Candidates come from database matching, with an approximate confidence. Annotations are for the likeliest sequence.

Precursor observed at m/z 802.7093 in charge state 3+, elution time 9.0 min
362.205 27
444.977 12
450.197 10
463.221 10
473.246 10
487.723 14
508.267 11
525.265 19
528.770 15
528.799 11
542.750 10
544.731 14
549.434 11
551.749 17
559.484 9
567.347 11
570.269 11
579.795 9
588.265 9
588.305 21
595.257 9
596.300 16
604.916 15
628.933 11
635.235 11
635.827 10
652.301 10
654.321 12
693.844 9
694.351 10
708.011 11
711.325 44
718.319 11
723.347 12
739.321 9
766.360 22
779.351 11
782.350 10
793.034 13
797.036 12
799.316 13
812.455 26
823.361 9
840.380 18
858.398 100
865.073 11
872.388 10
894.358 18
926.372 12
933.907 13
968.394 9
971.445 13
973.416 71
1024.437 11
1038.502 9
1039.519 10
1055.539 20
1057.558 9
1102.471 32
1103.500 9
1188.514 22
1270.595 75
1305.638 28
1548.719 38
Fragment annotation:
y_3	362.21
int AYNT	450.20
y_4	525.27
b_5-NH3	567.35
y_5	596.30
y_6	711.33
b_13-NH3++	766.36
precursor-NH3+++	797.04
b_7	812.46
y_7-H2O	840.38
y_7	858.40
y_8	973.42
b_9-NH3	1038.50
b_9	1055.54
y_10	1188.51
b_11	1305.64
b_13	1548.72
ID: LKTQINNNEYSQDFDAYNTK 99%
Mods: none | Formula: C104H156N28O38 | Theoretical neutral mass: 2405.1135 Da | Cleavages seen: 10 of 19 | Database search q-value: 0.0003 | Precursor neutral mass: 2405.106 Da | Order taken from the database: L1-N7, N8-E9, N18-K20

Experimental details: Protein cleavage by trypsin.